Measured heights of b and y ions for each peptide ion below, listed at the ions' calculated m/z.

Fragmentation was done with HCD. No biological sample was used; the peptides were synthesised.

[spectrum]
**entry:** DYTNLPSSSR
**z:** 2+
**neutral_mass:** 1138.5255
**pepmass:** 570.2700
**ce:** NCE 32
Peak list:
175.119;2% (y1),
267.138;2% (y5²⁺),
279.098;15% (b2),
349.183;1% (y3),
380.145;5% (b3),
436.215;5% (y4),
494.188;3% (b4),
533.268;100% (y5),
607.272;7% (b5),
646.352;15% (y6),
760.395;18% (y7),
861.442;19% (y8)

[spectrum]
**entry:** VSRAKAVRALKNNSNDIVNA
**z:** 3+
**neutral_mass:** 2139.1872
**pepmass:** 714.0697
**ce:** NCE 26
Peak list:
187.108;10% (b2),
204.098;44% (y2),
303.166;16% (y3),
343.209;1% (b3),
434.777;2% (b8²⁺),
526.838;10% (b10²⁺),
590.885;6% (b11²⁺),
647.907;6% (b12²⁺),
704.928;6% (b13²⁺),
805.466;10% (b15²⁺),
862.979;49% (b16²⁺),
863.982;5% (y16²⁺),
919.521;63% (b17²⁺),
969.056;100% (b18²⁺)

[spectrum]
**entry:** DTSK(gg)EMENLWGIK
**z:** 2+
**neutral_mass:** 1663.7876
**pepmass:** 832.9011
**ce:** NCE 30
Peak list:
147.113;29% (y1),
217.082;9% (b2),
260.197;10% (y2),
304.114;1% (b3),
317.218;59% (y3),
503.298;47% (y4),
546.252;8% (b4),
560.279;2% (y9²⁺),
616.382;14% (y5),
675.294;10% (b5),
681.348;34% (y10²⁺),
703.306;2% (b11²⁺),
724.864;36% (y11²⁺),
730.425;27% (y6),
775.388;8% (y12²⁺),
806.335;6% (b6),
859.467;40% (y7),
935.378;3% (b7),
990.508;82% (y8),
1049.420;3% (b8),
1119.550;100% (y9),
1162.505;6% (b9),
1348.584;3% (b10),
1361.688;10% (y10),
1405.605;3% (b11),
1448.720;6% (y11),
1518.689;2% (b12)